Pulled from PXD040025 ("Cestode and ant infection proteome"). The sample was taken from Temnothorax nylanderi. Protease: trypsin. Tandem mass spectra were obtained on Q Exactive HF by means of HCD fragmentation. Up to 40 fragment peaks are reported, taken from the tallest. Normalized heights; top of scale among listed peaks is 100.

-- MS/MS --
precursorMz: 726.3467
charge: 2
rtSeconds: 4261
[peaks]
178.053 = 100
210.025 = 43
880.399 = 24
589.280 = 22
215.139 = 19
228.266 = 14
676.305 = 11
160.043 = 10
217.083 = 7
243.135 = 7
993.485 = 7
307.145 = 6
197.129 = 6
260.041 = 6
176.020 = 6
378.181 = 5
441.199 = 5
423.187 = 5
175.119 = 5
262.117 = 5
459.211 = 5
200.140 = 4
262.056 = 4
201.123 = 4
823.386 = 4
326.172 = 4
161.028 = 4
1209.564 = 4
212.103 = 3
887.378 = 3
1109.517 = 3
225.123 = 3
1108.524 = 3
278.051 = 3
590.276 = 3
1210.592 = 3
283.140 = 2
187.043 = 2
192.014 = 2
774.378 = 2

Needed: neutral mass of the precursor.
Neutral mass: 1450.679 Da; formula: (m/z − 1.00728) × 2.

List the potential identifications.
ELTDIGFSPNAC[Carbamidomethyl]K
P(correct): 99%
Alternatives: none

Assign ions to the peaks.
* 307.145 = y2
* 378.181 = y3
* 589.280 = y5
* 676.305 = y6
* 823.386 = y7
* 880.399 = y8
* 993.485 = y9
* 1108.524 = y10
* 1209.564 = y11
* 243.135 = b2
* 459.211 = b4
* 225.123 = b2-H2O
* 326.172 = b3-H2O
* 441.199 = b4-H2O
* 215.139 = a2
* 283.140 = internal PNA